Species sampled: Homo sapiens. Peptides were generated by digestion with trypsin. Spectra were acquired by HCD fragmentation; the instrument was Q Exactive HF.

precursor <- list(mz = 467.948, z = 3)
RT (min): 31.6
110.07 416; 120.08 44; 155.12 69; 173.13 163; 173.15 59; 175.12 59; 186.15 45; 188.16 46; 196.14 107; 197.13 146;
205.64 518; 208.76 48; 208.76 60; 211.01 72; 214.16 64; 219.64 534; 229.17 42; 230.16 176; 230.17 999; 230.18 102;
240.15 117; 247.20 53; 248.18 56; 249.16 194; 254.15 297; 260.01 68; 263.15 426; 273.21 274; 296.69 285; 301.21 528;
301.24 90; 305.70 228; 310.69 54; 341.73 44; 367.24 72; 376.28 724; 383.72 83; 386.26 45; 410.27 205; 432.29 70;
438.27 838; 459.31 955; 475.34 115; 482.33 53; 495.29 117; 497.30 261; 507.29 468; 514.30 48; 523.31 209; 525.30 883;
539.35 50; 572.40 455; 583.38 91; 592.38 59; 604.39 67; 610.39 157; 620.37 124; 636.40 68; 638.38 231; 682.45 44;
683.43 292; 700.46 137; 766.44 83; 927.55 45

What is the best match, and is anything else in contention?
(tmt)-AHSIQIM(ox)K(tmt)
Est. probability: 0.99

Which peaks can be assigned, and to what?
* 376.28 = y1
* 523.31 = y2
* 636.40 = y3
* 301.21 = b1
* 438.27 = b2
* 219.64 = b2 2+
* 525.30 = b3
* 263.15 = b3 2+
* 638.38 = b4
* 766.44 = b5
* 383.72 = b5 2+
* 459.31 = y2-CH4SO
* 572.40 = y3-CH4SO
* 700.46 = y4-CH4SO
* 507.29 = b3-H2O
* 254.15 = b3-H2O 2+
* 620.37 = b4-H2O
* 310.69 = b4-H2O 2+
* 273.21 = a1
* 410.27 = a2
* 497.30 = a3
* 610.39 = a4
* 110.07 = imm H
* 230.17 = tag ion

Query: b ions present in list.
b1, b2, b3, b4 and b5.

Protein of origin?
Large ribosomal subunit protein eL20 (RPL18A, Q02543), residues 121 to 128.